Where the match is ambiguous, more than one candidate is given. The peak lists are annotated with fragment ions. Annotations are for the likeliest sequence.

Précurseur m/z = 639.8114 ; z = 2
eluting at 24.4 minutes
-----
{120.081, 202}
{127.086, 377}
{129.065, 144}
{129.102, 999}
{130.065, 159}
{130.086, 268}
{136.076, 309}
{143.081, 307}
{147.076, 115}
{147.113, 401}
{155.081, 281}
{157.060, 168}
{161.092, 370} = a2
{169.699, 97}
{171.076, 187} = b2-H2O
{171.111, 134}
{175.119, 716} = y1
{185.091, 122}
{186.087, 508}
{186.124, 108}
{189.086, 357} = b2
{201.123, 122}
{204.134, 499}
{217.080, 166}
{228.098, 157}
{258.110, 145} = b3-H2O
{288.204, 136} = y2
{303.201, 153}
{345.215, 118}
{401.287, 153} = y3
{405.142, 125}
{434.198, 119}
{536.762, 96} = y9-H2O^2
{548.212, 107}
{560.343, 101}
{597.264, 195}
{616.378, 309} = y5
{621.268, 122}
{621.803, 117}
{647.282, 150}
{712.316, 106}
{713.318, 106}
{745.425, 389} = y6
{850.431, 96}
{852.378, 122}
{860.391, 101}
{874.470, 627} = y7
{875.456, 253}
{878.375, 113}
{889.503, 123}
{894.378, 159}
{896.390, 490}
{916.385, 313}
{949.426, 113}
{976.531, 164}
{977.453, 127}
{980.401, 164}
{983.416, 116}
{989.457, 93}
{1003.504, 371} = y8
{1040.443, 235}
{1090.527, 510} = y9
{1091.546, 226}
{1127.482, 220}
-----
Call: TSSEEESQILR
Assignment confidence: near certain, 99%
Modified residues: none | Theoretical neutral mass: 1277.6099 Da | Bond coverage: 8 of 10 | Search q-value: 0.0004 | Measured neutral mass: 1277.608 Da

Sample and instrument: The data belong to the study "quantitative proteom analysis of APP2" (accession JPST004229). The sample originates from Arabidopsis thaliana. Digestion: trypsin. Recorded with HCD fragmentation (instrument: Orbitrap Exploris 480).